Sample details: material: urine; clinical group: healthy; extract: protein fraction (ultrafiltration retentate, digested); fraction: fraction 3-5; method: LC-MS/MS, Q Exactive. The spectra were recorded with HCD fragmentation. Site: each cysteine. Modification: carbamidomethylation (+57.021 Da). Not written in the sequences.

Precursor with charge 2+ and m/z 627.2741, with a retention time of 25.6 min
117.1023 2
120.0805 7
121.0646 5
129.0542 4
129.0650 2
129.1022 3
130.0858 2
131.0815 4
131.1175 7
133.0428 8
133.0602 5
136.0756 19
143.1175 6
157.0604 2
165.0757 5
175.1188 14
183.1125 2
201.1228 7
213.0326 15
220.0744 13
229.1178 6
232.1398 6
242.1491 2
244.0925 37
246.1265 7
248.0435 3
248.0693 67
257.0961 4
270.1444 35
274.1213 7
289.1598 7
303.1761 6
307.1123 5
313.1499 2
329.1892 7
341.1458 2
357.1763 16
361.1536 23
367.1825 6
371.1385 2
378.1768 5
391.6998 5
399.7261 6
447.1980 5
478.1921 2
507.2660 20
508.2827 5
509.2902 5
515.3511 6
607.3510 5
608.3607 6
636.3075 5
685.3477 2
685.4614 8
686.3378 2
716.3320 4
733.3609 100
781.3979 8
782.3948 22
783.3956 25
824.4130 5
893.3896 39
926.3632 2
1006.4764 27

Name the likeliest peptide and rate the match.
SCLCPEGFAGR
ID confidence: very high

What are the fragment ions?
733.3609 = y7, 248.0693 = b2, 893.3896 = y8, 1006.4764 = y9, 361.1536 = b3, 507.2660 = y5, 175.1188 = y1, 220.0744 = a2, 133.0428 = immonium C(cam), 246.1265 = int(CL-CO), 274.1213 = int(CL), 120.0805 = immonium F, 232.1398 = y2, 303.1761 = y3, 367.1825 = y7^2, 447.1980 = y8^2, 636.3075 = y6, 716.3320 = y7-NH3, 129.0650 = int(AG)

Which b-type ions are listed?
b2 and b3.